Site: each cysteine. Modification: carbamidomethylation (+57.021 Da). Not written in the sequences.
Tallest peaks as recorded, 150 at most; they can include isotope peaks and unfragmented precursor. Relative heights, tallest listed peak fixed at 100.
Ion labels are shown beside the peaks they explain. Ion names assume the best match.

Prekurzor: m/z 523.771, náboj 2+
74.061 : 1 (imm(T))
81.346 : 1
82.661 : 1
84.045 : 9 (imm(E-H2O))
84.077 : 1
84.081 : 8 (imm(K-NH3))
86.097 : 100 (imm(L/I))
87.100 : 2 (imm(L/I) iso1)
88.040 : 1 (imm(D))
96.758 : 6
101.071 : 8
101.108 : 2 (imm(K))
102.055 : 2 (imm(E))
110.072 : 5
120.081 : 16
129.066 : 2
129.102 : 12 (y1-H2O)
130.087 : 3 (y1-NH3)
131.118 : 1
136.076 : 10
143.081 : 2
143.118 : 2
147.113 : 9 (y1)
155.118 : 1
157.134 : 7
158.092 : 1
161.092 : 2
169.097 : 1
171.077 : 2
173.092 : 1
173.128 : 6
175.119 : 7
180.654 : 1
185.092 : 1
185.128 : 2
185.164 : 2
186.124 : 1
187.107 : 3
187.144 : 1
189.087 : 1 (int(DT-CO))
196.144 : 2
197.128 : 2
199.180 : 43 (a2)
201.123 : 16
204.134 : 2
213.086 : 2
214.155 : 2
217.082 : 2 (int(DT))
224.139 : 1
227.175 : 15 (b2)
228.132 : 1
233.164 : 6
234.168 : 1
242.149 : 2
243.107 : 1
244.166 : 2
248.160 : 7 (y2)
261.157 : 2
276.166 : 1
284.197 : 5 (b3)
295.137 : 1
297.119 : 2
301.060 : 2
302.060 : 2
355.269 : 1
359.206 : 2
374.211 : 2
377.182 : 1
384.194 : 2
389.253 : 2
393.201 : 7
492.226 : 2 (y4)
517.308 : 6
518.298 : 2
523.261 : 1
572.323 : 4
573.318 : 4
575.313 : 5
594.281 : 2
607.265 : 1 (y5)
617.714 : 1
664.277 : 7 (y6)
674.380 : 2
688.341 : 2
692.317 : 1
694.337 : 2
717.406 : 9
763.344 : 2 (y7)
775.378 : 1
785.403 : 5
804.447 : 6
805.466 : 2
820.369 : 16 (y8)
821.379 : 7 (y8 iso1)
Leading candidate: ILGVGDEDTK
Assignment confidence: 0.99
Mods: none
Formula: C44H75N11O18
Calculated mass: 1045.5292 Da
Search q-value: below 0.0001
Protein: V-type proton ATPase subunit D (TRIADDRAFT_63587, B3RJZ5)
Order not shown by the fragments: E7-D8

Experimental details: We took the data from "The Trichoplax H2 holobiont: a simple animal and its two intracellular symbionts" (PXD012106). The sample material stems from Trichoplax sp. H2. The sample: material: whole animals. Protease: trypsin. Setup: Q Exactive, HCD.